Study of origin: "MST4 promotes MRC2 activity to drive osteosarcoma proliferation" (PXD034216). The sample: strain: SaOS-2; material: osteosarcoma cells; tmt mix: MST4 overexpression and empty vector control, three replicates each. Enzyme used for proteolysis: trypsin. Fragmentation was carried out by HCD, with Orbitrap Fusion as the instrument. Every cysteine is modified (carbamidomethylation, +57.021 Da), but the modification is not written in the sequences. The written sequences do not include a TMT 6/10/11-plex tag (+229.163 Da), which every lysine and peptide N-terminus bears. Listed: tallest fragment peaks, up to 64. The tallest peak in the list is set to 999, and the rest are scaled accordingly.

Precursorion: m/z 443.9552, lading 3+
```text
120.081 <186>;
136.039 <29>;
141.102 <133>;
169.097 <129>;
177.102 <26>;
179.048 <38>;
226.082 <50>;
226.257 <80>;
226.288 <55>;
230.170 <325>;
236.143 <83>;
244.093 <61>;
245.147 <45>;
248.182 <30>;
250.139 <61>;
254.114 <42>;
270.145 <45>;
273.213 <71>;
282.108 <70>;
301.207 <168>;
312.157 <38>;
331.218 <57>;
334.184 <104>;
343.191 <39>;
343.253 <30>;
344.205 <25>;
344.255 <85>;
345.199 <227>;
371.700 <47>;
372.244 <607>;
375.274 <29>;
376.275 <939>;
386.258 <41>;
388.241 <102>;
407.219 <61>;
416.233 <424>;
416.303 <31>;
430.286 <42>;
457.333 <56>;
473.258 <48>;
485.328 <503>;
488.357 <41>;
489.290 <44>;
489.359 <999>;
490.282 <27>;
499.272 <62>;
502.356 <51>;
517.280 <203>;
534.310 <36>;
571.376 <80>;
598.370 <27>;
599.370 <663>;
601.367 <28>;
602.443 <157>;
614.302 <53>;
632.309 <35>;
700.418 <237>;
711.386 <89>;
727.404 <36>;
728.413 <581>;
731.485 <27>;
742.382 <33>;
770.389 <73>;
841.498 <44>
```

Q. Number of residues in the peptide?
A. It contains 8 residues.

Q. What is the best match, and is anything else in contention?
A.
#1 AALNELLK | 0.99

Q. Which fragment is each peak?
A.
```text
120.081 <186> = ?;
136.039 <29> = ?;
141.102 <133> = ?;
169.097 <129> = ?;
177.102 <26> = ?;
179.048 <38> = ?;
226.082 <50> = int(NE-H2O);
226.257 <80> = ?;
226.288 <55> = ?;
230.170 <325> = cleaved tag;
236.143 <83> = ?;
244.093 <61> = int(NE);
245.147 <45> = ?;
248.182 <30> = ?;
250.139 <61> = ?;
254.114 <42> = ?;
270.145 <45> = ?;
273.213 <71> = a_1;
282.108 <70> = ?;
301.207 <168> = b_1;
312.157 <38> = ?;
331.218 <57> = ?;
334.184 <104> = ?;
343.191 <39> = ?;
343.253 <30> = ?;
344.205 <25> = ?;
344.255 <85> = ?;
345.199 <227> = ?;
371.700 <47> = ?;
372.244 <607> = b_2;
375.274 <29> = ?;
376.275 <939> = y_1;
386.258 <41> = ?;
388.241 <102> = ?;
407.219 <61> = ?;
416.233 <424> = ?;
416.303 <31> = ?;
430.286 <42> = ?;
457.333 <56> = a_3;
473.258 <48> = ?;
485.328 <503> = b_3;
488.357 <41> = ?;
489.290 <44> = ?;
489.359 <999> = y_2;
490.282 <27> = ?;
499.272 <62> = ?;
502.356 <51> = ?;
517.280 <203> = ?;
534.310 <36> = ?;
571.376 <80> = a_4;
598.370 <27> = ?;
599.370 <663> = b_4;
601.367 <28> = ?;
602.443 <157> = y_3;
614.302 <53> = ?;
632.309 <35> = ?;
700.418 <237> = a_5;
711.386 <89> = b_5-NH3;
727.404 <36> = ?;
728.413 <581> = b_5;
731.485 <27> = y_4;
742.382 <33> = ?;
770.389 <73> = ?;
841.498 <44> = b_6
```

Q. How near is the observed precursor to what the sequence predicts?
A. The calculated m/z comes out at 443.9551, for an error of +0.3 ppm.

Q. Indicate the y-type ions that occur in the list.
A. y1, y2, y3 and y4.